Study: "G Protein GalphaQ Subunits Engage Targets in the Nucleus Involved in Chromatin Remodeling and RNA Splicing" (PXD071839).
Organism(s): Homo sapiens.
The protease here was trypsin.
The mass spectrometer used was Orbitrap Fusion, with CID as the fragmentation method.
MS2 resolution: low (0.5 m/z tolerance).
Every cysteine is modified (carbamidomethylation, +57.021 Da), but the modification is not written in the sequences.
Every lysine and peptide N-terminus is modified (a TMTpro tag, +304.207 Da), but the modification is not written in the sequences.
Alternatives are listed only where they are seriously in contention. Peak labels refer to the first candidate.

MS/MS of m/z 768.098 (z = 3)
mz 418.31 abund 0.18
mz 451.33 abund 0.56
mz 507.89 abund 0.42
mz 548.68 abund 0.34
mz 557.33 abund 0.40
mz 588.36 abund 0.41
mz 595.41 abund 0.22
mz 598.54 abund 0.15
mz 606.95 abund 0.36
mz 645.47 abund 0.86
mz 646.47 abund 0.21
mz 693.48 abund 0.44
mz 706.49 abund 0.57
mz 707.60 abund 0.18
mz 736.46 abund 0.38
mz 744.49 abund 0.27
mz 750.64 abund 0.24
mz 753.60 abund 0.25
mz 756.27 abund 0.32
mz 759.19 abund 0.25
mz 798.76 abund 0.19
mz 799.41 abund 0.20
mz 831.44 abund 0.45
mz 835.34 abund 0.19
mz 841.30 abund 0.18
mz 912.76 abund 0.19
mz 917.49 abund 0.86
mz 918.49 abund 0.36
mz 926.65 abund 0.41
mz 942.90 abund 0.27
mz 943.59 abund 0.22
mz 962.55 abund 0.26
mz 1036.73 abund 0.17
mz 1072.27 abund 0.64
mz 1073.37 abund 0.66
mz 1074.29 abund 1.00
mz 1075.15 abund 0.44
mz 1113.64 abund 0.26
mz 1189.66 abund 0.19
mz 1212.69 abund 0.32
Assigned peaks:
451.33  y(1)
588.36  y(2)
645.47  y(3)
744.49  y(4)
831.44  y(5)
962.55  y(6)
1189.66  y(8)
595.41  y(8)++
693.48  y(10)++
750.64  y(11)++
799.41  y(12)++
942.90  y(15)++
418.31  b(1)
706.49  b(4)
917.49  b(6)
1113.64  b(8)
557.33  b(8)++
1212.69  b(9)
606.95  b(9)++
736.46  b(11)++
926.65  b(15)++
646.47  y(3) isotope
707.60  b(4) isotope
918.49  b(6) isotope
Leading candidate: ISSNPNPVVQMSVGHK (99%)
Formula: C88[13C]14H170N24[15N]4O29S; Theoretical neutral mass: 2301.2760 Da; Source protein: Extended synaptotagmin-2 (ESYT2, A0FGR8); Location: 554-569; Measured neutral mass: 2301.272 Da; Residues the ladder does not order: S2-N4, P7-V8